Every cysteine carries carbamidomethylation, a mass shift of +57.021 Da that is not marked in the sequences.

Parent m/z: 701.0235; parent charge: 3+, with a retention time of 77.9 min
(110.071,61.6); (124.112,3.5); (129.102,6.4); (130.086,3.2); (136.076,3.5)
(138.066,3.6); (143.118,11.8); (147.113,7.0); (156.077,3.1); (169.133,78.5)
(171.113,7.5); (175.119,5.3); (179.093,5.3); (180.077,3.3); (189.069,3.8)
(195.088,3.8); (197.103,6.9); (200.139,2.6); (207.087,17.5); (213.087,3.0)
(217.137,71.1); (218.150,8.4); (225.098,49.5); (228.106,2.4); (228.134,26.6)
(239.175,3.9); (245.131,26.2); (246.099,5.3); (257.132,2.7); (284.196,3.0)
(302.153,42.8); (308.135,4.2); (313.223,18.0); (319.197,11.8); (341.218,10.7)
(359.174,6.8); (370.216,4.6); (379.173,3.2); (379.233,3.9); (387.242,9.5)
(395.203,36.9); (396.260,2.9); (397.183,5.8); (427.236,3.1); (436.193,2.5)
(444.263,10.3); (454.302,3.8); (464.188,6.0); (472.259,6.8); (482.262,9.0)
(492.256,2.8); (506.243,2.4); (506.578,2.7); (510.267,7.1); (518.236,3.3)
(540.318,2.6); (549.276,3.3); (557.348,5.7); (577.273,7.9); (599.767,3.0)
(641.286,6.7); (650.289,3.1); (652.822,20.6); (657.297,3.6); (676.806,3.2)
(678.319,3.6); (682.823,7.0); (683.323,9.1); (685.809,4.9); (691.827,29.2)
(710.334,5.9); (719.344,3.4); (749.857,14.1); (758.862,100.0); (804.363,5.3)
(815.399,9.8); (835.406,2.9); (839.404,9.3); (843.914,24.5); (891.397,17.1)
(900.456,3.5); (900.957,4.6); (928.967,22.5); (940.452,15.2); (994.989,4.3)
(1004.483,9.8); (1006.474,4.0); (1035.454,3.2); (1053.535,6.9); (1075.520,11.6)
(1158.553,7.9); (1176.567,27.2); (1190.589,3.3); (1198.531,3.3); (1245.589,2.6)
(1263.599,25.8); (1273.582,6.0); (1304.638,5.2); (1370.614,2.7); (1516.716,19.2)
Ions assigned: {"y_1": 147.113, "y_2": 218.150, "y_3": 319.197, "y_4": 482.262, "y_7": 839.404, "y_8": 940.452, "y_9": 1053.535, "y_10": 1190.589, "y_12": 1304.638, "y_12++": 652.822, "y_13++": 710.334, "y_14": 1516.716, "y_14++": 758.862, "y_15++": 815.399, "y_16++": 843.914, "y_17++": 900.456, "y_18++": 928.967, "b_2": 245.131, "b_3": 302.153, "b_5": 472.259, "y_1-H2O": 129.102, "y_1-NH3": 130.086, "y_2-H2O": 200.139, "y_14-H2O++": 749.857, "y_16-NH3++": 835.406, "a_2": 217.137, "a_5": 444.263, "internal-GL-CO": 143.118, "internal-GL": 171.113, "internal-MG": 189.069, "internal-GH": 195.088, "internal-PD": 213.087, "internal-GLG": 228.134, "internal-LGL": 284.196, "internal-GLGL": 341.218, "internal-MGLG": 359.174, "internal-PDGGH": 464.188, "internal-PDGGHL": 577.273, "imm(H)": 110.071, "imm(Y)": 136.076, "y_17++ isotope": 900.957}
Sequence: LMGLGLPDGGHLTHGYYTAK - near certain, 99%
PTMs: none
Error: +1.2 ppm
Cleavages seen: 15 of 19
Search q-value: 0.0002
Source protein: Serine hydroxymethyltransferase (A0A0F7SJC7)
Measured neutral mass: 2100.049 Da
Order taken from the database: L1-M2, H14-Y16

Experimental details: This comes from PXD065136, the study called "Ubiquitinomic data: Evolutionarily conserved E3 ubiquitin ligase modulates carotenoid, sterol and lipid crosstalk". Species: Phaffia rhodozyma. Experimental condition: strain: CBS 6938; material: cells; time: 12 h culture; extract: K-ε-GG ubiquitin remnant peptide enrichment. Enzyme used for proteolysis: trypsin. How were the spectra acquired? On Q Exactive HF-X, using HCD.